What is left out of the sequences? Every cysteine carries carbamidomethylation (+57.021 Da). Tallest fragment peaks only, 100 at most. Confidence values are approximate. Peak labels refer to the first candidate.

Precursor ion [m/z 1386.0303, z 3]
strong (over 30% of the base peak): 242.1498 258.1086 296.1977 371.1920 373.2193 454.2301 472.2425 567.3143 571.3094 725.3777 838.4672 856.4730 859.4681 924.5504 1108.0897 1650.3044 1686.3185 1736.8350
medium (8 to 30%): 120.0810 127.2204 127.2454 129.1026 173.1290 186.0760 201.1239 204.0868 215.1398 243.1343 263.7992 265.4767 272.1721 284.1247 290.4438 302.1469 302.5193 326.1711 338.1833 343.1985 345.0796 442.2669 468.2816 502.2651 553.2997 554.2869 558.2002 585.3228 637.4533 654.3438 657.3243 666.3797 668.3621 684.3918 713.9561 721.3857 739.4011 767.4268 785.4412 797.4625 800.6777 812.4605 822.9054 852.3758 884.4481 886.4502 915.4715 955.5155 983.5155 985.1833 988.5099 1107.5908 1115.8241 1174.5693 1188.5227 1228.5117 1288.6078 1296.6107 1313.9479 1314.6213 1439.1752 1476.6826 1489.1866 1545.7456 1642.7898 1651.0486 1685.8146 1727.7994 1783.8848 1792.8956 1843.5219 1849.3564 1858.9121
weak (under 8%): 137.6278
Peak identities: 120.0810 (F immonium) | 173.1290 (a2) | 201.1239 (b2) | 272.1721 (y2) | 284.1247 (internal PGE) | 296.1977 (b3-H2O) | 343.1985 (internal TIQ) | 371.1920 (internal IQE) | 373.2193 (y3) | 442.2669 (b4) | 472.2425 (internal TIQE) | 502.2651 (y4) | 553.2997 (b5-H2O) | 554.2869 (b5-NH3) | 571.3094 (b5) | 666.3797 (b6-H2O) | 684.3918 (b6) | 767.4268 (b7-H2O) | 785.4412 (b7) | 838.4672 (b8-H2O) | 856.4730 (b8) | 859.4681 (y7) | 988.5099 (y8) | 1174.5693 (y10) | 1188.5227 (y21++) | 1476.6826 (y13) | 1650.3044 (y30++) | 1685.8146 (y31++) | 1686.3185 (y31++ isotope) | 1783.8848 (y33-H2O++) | 1792.8956 (y33++)
Putative IDs: {"VTIQELTAPLLTTAQAKPGETQEEETNSGEEPFIETPR via the M+1 peak": "probable"}
Modified residues: none
Elemental formula: C179H288N46O67
Theoretical neutral mass: 4154.0543 Da
Explained intensity: 47%
Backbone bonds with an ion: 14 of 37
Source protein: Beclin-1 (BECN1, Q14457)
Measured neutral mass: 4155.069 Da (M+1 peak)

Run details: Organism of origin: Homo sapiens. The sample: material: kidney tissue; method: LC-MS/MS, Q Exactive HF. Protein cleavage by trypsin. Precursors were fragmented using HCD.